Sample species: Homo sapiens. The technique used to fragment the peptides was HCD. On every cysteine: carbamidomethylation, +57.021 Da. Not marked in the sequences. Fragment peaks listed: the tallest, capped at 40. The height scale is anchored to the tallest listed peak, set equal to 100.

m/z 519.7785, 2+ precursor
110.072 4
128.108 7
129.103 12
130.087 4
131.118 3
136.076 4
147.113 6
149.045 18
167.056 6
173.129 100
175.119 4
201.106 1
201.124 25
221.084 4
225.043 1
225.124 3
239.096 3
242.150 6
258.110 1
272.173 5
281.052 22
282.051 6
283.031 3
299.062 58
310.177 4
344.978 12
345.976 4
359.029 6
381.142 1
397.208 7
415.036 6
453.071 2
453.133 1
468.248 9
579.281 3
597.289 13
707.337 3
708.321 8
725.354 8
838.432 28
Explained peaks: 129.103: y_1-H2O, 130.087: y_1-NH3, 136.076: immonium Y, 147.113: y_1, 173.129: a_2, 201.124: b_2, 242.150: LQ internal, 258.110: QE internal, 310.177: y_2, 397.208: y_3, 468.248: y_4, 579.281: y_5-H2O, 597.289: y_5, 707.337: y_6-H2O, 708.321: y_6-NH3, 725.354: y_6, 838.432: y_7
Possible sequences:
1) TVLQEASYK (prob. 99%)
Molecular formula: C46H75N11O16
Calculated mass: 1037.5393 Da
Precursor mass error: +3.0 ppm
Matched intensity: 57%
Bonds covered: 7 of 8
Protein: Coronin-2A (CORO2A, Q92828)
Organism: Homo sapiens
Measured neutral mass: 1037.542 Da
Order not fixed by the main ion series: T1-V2